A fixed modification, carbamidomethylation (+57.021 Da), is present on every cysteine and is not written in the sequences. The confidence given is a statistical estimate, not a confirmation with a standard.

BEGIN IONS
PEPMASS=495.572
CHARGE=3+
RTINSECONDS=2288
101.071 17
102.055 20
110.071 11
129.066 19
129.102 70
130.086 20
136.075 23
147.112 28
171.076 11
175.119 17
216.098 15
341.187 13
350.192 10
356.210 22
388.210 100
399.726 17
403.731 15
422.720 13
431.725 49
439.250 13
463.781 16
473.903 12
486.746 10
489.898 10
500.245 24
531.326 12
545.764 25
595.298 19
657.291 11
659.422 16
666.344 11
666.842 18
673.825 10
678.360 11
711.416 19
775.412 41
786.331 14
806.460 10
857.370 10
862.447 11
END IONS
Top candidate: RDLDKAEEMSYK
Probability: 0.90
Elemental formula: C62H101N17O23S; Monoisotopic mass: 1483.6977 Da; Backbone bonds with an ion: 5 of 11; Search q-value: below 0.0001; Order taken from the database: R1-D4, E8-Y11
Matched peaks: 147.112 = y1, 657.291 = y5, 786.331 = y6, 857.370 = y7, 500.245 = b4, 350.192 = b6 2+, 129.102 = y1-H2O, 130.086 = y1-NH3, 341.187 = b6-H2O 2+, 489.898 = prec-NH3 3+, 102.055 = imm(E), 136.075 = imm(Y)

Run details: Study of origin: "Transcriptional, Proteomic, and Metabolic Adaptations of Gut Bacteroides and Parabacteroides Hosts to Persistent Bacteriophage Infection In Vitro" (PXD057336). The protease used was trypsin. Tandem mass spectra were obtained on Orbitrap Exploris 480 by means of HCD fragmentation.